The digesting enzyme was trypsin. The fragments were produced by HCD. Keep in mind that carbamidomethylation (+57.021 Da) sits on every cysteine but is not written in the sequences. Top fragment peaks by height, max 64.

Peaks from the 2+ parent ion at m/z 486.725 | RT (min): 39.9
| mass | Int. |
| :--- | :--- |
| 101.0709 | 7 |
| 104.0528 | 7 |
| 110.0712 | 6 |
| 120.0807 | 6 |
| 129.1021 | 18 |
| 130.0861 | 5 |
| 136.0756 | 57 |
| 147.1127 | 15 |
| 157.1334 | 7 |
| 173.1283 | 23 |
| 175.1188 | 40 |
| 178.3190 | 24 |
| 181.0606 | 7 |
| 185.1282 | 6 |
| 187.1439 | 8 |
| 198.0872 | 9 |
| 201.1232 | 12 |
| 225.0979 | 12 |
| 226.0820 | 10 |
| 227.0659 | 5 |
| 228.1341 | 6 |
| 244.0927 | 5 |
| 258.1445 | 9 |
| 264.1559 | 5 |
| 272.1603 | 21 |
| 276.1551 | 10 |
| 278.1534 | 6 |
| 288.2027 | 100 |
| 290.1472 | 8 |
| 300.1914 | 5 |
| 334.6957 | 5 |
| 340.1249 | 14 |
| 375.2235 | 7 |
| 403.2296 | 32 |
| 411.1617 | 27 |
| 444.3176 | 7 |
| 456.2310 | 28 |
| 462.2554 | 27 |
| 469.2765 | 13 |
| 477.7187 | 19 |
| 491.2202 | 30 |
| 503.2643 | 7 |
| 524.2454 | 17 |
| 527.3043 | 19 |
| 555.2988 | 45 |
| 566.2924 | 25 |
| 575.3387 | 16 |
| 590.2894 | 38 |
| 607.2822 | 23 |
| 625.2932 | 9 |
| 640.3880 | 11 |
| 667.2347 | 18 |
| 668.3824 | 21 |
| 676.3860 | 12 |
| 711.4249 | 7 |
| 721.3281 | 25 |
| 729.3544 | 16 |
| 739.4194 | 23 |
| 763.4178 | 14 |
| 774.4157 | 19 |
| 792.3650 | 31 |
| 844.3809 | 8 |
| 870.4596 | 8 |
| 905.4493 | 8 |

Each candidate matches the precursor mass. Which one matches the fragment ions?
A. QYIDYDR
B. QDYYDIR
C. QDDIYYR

Answer: B
Matches (b and y ions) = 3 for A, 7 for B and 4 for C.

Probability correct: 99%
Annotated peaks: {"y1": 175.12, "y2": 288.20, "y3": 403.23, "y4": 566.29, "y5": 729.35, "y6": 844.38, "b2": 244.09, "b2-18": 226.08, "b2-17": 227.07, "b5-18": 667.23, "a1": 101.07, "parent-18^2+": 477.72, "immonium Y": 136.08}
Another precursor seems to contribute: RGGQGVIAMVSNDR (3+), giving y2 290.15, b5 456.23, y4 491.22, b6 555.30, y5 590.29, b7 668.38, y6 721.33, b8 739.42, y7 792.37, b9 870.46, y8 905.45